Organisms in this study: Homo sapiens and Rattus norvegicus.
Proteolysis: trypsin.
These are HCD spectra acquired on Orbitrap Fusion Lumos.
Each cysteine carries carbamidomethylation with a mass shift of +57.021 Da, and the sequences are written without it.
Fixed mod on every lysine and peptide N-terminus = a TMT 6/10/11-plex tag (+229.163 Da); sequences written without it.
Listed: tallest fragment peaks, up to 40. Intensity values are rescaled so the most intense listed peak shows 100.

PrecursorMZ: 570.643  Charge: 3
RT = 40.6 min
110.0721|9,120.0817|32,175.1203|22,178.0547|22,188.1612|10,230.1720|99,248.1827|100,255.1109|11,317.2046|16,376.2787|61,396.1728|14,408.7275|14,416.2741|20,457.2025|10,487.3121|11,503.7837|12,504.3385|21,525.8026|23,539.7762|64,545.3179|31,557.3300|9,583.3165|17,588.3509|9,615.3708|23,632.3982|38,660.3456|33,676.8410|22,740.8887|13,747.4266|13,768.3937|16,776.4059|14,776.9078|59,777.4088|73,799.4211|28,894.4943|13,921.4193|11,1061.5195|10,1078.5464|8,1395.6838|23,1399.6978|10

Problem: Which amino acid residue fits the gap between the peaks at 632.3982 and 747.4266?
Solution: The difference is 115.0284, which corresponds to aspartate (D), residue mass 115.0269.

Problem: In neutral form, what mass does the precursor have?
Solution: 1708.907 Da, i.e. (m/z − 1.00728) × 3.

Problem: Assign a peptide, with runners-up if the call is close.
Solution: SVEDRFDQQK
Conf.: almost certain

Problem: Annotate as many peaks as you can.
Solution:
120.0817: Imm-F
230.1720: whole tag
317.2046: b1+
376.2787: y1+
408.7275: b5++
416.2741: b2+
487.3121: y2-NH3+
504.3385: y2+
525.8026: y6++
539.7762: b7++
545.3179: b3+
583.3165: y7++
615.3708: y3-NH3+
632.3982: y3+
660.3456: b4+
747.4266: y4+
799.4211: b5-NH3+
894.4943: y5+
1061.5195: b7-NH3+
1078.5464: b7+

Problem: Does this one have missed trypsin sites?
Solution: Yes, 1; the enzyme did not cut after R5.

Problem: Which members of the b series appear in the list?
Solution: b1, b2, b3, b4, b5 and b7.